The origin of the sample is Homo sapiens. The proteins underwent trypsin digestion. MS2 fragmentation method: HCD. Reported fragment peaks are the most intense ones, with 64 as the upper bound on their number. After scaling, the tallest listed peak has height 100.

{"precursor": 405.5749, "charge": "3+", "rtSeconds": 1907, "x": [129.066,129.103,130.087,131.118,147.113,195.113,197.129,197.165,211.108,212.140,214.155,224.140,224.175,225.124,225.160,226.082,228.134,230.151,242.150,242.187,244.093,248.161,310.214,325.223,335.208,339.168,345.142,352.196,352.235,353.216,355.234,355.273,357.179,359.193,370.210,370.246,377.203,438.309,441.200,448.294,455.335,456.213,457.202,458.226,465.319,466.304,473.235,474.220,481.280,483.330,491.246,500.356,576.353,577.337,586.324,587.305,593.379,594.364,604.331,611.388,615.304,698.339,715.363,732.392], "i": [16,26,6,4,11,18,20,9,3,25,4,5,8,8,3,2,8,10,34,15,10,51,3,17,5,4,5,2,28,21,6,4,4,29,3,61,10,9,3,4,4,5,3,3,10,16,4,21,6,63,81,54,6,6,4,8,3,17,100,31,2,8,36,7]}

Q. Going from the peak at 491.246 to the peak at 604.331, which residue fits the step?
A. Spacing 113.085 -> leucine or isoleucine (L/I), residue mass 113.084.

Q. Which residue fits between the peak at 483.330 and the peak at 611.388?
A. The difference is 128.058, which corresponds to glutamine (Q), residue mass 128.059.

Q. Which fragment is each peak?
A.
y(5)+: 604.331
y(4)+: 491.246
b(4)+: 483.330
b(3)+: 370.246
y(2)+: 248.161
y(6)-NH3+: 715.363
LQ internal: 242.150
b(5)+: 611.388
y(3)-H2O+: 359.193
b(3)-H2O+: 352.235
y(1)-H2O+: 129.103
y(4)-NH3+: 474.220
b(3)-NH3+: 353.216
b(5)-NH3+: 594.364
b(4)-NH3+: 466.304
b(2)+: 242.187
y(1)+: 147.113
y(2)-H2O+: 230.151
NE internal: 244.093
b(4)-H2O+: 465.319
y(3)+: 377.203
LN internal: 228.134
y(5)-NH3+: 587.305
b(2)-H2O+: 224.175
y(6)+: 732.392
LQL internal: 355.234
y(1)-NH3+: 130.087
NET internal: 345.142
LNE internal: 357.179
LNE-H2O internal: 339.168
LQ-CO internal: 214.155
y(5)-H2O+: 586.324
a(4)+: 455.335
y(4)-H2O+: 473.235
b(2)-NH3+: 225.160
LNET internal: 458.226
b(5)-H2O+: 593.379
QLQ internal: 370.210
NE-H2O internal: 226.082

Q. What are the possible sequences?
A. KLQLQLNETK - 99%

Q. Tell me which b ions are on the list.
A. b2, b3, b4 and b5.